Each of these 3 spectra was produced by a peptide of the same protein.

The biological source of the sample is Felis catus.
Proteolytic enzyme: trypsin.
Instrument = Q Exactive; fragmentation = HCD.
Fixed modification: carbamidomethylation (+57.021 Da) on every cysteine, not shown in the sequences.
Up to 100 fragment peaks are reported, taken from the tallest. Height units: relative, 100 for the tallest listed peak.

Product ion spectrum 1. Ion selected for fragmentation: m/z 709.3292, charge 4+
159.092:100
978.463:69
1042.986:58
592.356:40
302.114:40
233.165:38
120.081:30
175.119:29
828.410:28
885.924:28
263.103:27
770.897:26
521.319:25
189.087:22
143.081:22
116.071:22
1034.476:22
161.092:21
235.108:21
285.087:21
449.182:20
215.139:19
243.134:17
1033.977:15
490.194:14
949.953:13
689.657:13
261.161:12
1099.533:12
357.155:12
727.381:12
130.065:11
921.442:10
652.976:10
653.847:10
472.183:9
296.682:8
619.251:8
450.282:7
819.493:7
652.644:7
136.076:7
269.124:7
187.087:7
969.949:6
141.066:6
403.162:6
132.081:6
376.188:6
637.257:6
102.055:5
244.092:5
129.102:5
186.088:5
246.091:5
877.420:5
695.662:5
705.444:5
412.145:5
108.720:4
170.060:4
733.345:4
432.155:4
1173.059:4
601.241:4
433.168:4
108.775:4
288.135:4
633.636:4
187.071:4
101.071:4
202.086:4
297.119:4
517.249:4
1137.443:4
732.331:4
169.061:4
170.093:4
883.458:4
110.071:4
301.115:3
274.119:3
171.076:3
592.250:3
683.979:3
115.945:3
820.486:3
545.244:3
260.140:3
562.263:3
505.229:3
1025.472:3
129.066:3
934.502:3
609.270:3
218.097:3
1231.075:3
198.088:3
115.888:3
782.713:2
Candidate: STWDFIEGGADDSFTRDDNIAAFKR
ID confidence: almost certain, 99%
Fragment assignments: [(101.071, "int. GA-CO"), (102.055, "E immonium"), (120.081, "F immonium"), (129.066, "int. GA"), (143.081, "int. AA"), (159.092, "W immonium"), (161.092, "a2"), (169.061, "int. EG-H2O"), (171.076, "b2-H2O"), (175.119, "y1"), (186.088, "int. GGA"), (187.071, "int. EG"), (189.087, "b2"), (215.139, "int. IE-CO"), (235.108, "int. SF"), (243.134, "int. IE"), (244.092, "int. EGG"), (260.140, "int. TW-CO"), (261.161, "y4^2"), (263.103, "int. DF"), (274.119, "int. WD-CO"), (288.135, "int. TW"), (296.682, "y5^2"), (301.115, "int. GGAD"), (302.114, "int. WD"), (357.155, "b3-H2O"), (376.188, "int. DFI"), (403.162, "int. TWD"), (449.182, "int. WDF"), (450.282, "y3"), (472.183, "b4-H2O"), (490.194, "b4"), (505.229, "int. DFIE"), (521.319, "y4"), (562.263, "int. WDFI"), (592.356, "y5"), (609.270, "a5"), (619.251, "b5-H2O"), (633.636, "y17^3"), (637.257, "b5"), (652.644, "y18^3"), (652.976, "y18^3 13C"), (653.847, "y11^2"), (695.662, "y19^3"), (705.444, "y6"), (727.381, "y12^2"), (732.331, "b6-H2O"), (770.897, "y13^2"), (828.410, "y14^2"), (885.924, "y15^2"), (921.442, "y16^2"), (934.502, "y8"), (949.953, "y17^2"), (969.949, "y18-NH3^2"), (978.463, "y18^2"), (1033.977, "y19-H2O^2"), (1034.476, "y19-NH3^2"), (1042.986, "y19^2"), (1099.533, "y20^2"), (1173.059, "y21^2")]

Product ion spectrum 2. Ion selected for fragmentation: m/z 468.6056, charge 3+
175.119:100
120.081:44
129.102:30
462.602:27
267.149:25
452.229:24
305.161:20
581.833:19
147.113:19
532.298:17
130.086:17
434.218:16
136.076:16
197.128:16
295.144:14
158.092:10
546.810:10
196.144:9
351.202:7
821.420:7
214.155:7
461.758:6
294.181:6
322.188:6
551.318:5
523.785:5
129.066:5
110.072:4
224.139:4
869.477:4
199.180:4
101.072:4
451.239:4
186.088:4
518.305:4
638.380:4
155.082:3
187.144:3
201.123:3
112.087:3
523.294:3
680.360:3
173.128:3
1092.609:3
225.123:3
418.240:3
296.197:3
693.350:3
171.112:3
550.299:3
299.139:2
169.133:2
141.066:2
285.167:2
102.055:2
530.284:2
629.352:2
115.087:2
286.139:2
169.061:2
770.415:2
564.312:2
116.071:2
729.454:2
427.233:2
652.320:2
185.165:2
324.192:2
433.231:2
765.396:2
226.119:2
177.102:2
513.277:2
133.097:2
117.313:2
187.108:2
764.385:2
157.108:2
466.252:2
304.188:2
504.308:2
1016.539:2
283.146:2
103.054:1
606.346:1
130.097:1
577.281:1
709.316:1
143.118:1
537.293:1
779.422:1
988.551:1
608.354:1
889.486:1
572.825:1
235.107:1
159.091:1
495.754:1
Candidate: QLVQRVESLGFK
ID confidence: almost certain, 99%
Fragment assignments: [(101.072, "a1"), (102.055, "E immonium"), (112.087, "R-NH3 immonium"), (120.081, "F immonium"), (129.102, "y1-H2O"), (130.086, "y1-NH3"), (147.113, "y1"), (214.155, "a2"), (224.139, "b2-H2O"), (225.123, "b2-NH3"), (294.181, "y2"), (304.188, "b5-H2O^2"), (324.192, "b3-NH3"), (351.202, "y3"), (418.240, "b7-H2O^2"), (461.758, "b8-H2O^2"), (462.602, "precursor-H2O^3"), (513.277, "int. QRVE"), (518.305, "b9-H2O^2"), (523.294, "y9-H2O^2"), (523.785, "y9-NH3^2"), (532.298, "y9^2"), (546.810, "b10-H2O^2"), (551.318, "y5"), (572.825, "y10-H2O^2"), (581.833, "y10^2"), (608.354, "b5-NH3"), (629.352, "b11^2"), (638.380, "y11^2"), (680.360, "y6"), (779.422, "y7"), (1092.609, "b10-H2O")]

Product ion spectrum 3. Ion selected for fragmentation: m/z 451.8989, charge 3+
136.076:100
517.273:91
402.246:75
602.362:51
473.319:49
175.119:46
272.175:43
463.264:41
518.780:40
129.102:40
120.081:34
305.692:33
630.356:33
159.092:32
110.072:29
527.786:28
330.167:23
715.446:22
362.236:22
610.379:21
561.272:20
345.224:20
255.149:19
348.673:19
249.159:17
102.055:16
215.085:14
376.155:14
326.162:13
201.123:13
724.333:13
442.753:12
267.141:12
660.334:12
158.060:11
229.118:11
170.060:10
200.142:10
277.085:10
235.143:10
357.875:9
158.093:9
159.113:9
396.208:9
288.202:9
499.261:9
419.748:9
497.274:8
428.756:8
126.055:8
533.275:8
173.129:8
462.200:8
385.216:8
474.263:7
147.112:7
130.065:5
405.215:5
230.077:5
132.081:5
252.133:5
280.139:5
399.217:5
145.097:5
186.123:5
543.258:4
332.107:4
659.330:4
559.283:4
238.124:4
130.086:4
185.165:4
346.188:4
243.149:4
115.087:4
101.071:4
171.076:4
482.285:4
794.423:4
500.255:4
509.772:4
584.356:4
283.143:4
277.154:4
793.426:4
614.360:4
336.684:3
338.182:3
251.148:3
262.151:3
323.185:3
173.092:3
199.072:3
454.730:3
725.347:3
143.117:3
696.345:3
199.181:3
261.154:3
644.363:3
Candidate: GKM(ox)EVYLDGGIR
ID confidence: almost certain, 99%
Fragment assignments: [(102.055, "E immonium"), (136.076, "Y immonium"), (158.093, "y1-NH3"), (175.119, "y1"), (186.123, "b2"), (230.077, "int. DGG"), (288.202, "y2"), (345.224, "y3"), (376.155, "int. M(ox)EV"), (385.216, "y4-NH3"), (402.246, "y4"), (462.200, "b4"), (497.274, "b5-CH4SO"), (499.261, "y5-H2O"), (517.273, "y5"), (533.275, "a5"), (543.258, "b5-H2O"), (561.272, "b5"), (630.356, "y6"), (660.334, "b6-CH4SO"), (724.333, "b6"), (793.426, "y7"), (794.423, "y7 13C")]

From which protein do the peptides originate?
FMN hydroxy acid dehydrogenase domain-containing protein (HAO2, A0ABI8A0E3).

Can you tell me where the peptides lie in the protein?
STWDFIEGGADDSFTRDDNIAAFKR (20-44), QLVQRVESLGFK (140-151), GKMEVYLDGGIR (272-283).

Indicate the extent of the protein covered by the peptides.
Residues covered: 49; residues in the protein: 377; coverage: 13%.